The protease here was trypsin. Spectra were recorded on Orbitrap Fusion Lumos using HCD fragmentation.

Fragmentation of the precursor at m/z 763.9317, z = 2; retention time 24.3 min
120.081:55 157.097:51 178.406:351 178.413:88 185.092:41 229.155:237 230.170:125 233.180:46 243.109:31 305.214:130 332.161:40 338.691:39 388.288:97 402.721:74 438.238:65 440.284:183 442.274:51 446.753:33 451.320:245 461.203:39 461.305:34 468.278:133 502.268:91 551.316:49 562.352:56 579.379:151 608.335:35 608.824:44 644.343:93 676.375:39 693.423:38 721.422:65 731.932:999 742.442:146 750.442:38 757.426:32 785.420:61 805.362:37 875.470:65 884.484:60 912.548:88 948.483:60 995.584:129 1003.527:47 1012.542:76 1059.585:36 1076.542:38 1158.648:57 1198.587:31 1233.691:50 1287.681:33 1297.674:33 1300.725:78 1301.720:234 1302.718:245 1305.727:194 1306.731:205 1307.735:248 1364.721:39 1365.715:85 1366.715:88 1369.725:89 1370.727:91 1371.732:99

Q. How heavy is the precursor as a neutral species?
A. From (m/z − 1.00728) × 2 we get 1525.849 Da.

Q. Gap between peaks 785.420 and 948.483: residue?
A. The step is 163.063; tyrosine (Y) has residue mass 163.063 and matches it.

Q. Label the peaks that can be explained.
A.
mz,ion
451.32,y1 +K[+304.2071]
579.38,y2 +Q
742.44,y3 +Y
912.55,y5 +GL
1059.59,y6 +M[+15.9949]
468.28,b1 +[+304.2071]-Y
785.42,b4 +M[+15.9949]GL
948.48,b5 +Y
1076.54,b6 +Q
562.35,y2-17
995.58,y6-64
551.32,b2-64
608.34,b3-64
721.42,b4-64
884.48,b5-64
1012.54,b6-64
440.28,a1
644.34,a3
757.43,a4
731.93,precursor-64^2+
305.21,intact tag

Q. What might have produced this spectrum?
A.
1) [+304.2071]-YM[+15.9949]GLYQK[+304.2071] [99%]

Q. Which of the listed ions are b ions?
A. b1, b4, b5 and b6.

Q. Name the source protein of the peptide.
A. NAD-dependent malic enzyme, mitochondrial (ME2, P23368), residues 218 to 224.

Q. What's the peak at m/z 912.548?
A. It is y5 at m/z 912.548: the last 5 residues (GLYQK), charge 1+.

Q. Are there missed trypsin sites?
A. Zero missed sites.